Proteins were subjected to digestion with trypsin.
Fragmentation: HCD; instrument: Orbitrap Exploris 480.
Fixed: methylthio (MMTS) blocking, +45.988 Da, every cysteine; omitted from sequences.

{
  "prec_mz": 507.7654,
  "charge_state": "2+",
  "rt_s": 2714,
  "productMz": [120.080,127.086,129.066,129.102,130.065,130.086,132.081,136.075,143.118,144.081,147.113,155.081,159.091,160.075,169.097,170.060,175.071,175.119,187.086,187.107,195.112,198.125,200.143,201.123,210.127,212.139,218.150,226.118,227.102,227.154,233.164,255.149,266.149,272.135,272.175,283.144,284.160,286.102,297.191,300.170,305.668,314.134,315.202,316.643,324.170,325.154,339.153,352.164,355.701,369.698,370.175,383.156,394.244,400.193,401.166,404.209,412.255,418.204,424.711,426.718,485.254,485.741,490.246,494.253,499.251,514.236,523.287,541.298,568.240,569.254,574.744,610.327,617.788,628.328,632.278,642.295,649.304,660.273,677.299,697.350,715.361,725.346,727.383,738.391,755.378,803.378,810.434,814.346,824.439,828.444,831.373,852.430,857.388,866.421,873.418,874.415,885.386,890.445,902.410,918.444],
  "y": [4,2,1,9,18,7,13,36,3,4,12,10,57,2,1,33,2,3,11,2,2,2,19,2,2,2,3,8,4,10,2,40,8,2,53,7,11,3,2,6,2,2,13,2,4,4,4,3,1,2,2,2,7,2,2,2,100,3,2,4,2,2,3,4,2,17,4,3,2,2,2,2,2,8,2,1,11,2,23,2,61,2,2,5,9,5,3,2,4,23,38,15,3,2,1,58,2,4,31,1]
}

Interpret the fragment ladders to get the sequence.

A precursor at m/z 507.7654 with charge 2+ means a neutral mass of 1013.516 Da.

With water plus a proton (19.018) as the starting point, the y ladder from the C-terminus reads:
y1 147.113: +128.095 = K
y2 218.150: +71.037 = A
y3 315.202: +97.052 = P
y4 412.255: +97.053 = P
y5 541.298: +129.043 = E
y6 628.328: +87.030 = S
y7 715.361: +87.033 = S
y8 828.444: +113.083 = L/I
Delta mass, final y ion to intact peptide (MH+): 186.08 = W

WLSSEPPAK, calculated mass 1013.518 Da, is the peptide that was matched. The mass differences alone cannot distinguish L from I.

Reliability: 99%
Fragment matches: 412.255 (y4); 715.361 (y7); 159.091 (immonium W); 272.175 (a2); 828.444 (y8); 315.202 (y3); 147.113 (y1); 129.102 (y1-H2O); 628.328 (y6); 266.149 (int(PPA)); 130.086 (y1-NH3); 394.244 (y4-H2O); 300.170 (b2); 523.287 (y5-H2O); 541.298 (y5); 810.434 (y8-H2O); 218.150 (y2); 697.350 (y7-H2O); 499.251 (precursor-NH3 2+); 401.166 (int(SSEP)); 314.134 (int(SEP)); 297.191 (y3-H2O); 201.123 (y2-NH3)